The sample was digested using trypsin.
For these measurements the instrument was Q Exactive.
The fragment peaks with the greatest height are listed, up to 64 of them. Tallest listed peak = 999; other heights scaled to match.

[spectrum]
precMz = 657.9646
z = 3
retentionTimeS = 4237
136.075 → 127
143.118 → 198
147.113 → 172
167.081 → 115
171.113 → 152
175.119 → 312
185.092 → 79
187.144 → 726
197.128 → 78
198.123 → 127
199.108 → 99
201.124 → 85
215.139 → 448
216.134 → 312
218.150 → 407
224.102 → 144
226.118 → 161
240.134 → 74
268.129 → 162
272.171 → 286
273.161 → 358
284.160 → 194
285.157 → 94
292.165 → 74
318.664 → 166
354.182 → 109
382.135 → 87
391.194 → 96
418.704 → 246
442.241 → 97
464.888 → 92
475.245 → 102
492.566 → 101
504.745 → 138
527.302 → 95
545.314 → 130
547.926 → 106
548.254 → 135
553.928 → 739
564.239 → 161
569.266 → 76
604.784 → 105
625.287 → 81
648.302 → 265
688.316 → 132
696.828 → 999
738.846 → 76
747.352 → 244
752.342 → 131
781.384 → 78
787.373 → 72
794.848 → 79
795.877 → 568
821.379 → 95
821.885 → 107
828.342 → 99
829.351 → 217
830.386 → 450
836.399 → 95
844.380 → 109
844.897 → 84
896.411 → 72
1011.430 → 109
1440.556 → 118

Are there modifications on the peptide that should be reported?
Yes. To be listed: phosphorylation on S3.

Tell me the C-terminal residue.
Arginine (R)

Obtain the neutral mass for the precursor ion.
1970.872 Da, found by subtracting 1.00728 from the m/z and multiplying the difference by 3.

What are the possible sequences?
TLS[+79.9663]PTPSAEGYQDVRDR
Posterior probability: 99%

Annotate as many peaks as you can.
imm(Y) at 136.08, PS-H2O internal at 167.08, PT-CO internal at 171.11, y1+ at 175.12, PS internal at 185.09, a2+ at 187.14, b2-H2O+ at 197.13, PT internal at 199.11, b2+ at 215.14, y4++ at 273.16, b3-H3PO4+ at 284.16, b3+ at 382.14, y8++ at 504.75, y4-H2O+ at 527.30, y4+ at 545.31, y9++ at 569.27, y10++ at 604.78, y11++ at 648.30, y12-NH3++ at 688.32, y12++ at 696.83, y13++ at 747.35, y14++ at 795.88, y15-H3PO4++ at 830.39